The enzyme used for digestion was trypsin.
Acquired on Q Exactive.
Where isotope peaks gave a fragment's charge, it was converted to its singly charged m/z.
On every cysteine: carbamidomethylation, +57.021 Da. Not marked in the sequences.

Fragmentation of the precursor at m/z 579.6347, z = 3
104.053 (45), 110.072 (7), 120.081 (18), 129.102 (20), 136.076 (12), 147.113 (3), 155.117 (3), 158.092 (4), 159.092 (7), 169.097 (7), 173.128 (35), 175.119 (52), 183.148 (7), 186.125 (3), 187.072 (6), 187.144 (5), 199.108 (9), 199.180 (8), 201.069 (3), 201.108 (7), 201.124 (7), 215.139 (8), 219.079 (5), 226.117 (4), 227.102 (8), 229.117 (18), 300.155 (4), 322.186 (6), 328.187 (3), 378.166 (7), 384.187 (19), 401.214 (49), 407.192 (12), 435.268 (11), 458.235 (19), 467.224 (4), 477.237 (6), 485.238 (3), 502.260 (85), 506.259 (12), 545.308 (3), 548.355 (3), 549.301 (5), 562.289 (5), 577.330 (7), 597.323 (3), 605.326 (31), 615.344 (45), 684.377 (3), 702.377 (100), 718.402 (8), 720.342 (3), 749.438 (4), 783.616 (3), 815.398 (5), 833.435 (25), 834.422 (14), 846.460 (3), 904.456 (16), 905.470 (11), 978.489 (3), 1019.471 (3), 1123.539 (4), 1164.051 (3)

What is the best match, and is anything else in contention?
KYDVVIDAMSITPER (confidence 99%)

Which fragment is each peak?
175.119: y1; 401.214: y3; 201.108: y3^2+; 502.260: y4; 615.344: y5; 702.377: y6; 904.456: y8; 1019.471: y9; 407.192: b3; 506.259: b4; 605.326: b5; 718.402: b6; 833.435: b7; 158.092: y1-NH3; 384.187: y3-NH3; 485.238: y4-NH3; 684.377: y6-H2O; 815.398: y7-H2O; 577.330: a5; 173.128: internal SI-CO; 187.072: internal DA; 187.144: internal IT-CO; 199.108: internal TP; 201.069: internal MS-H2O; 201.124: internal SI; 215.139: internal IT; 219.079: internal MS; 227.102: internal PE; 229.117: internal ID; 300.155: internal IDA; 328.187: internal VID; 378.166: internal YDV; 477.237: internal YDVV; 104.053: imm M; 136.076: imm Y

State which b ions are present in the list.
b3, b4, b5, b6 and b7.

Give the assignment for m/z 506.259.
m/z 506.259 is due to b4, that is, the first 4 residues (KYDV), charge 1+.

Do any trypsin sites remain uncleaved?
1 altogether: after K1.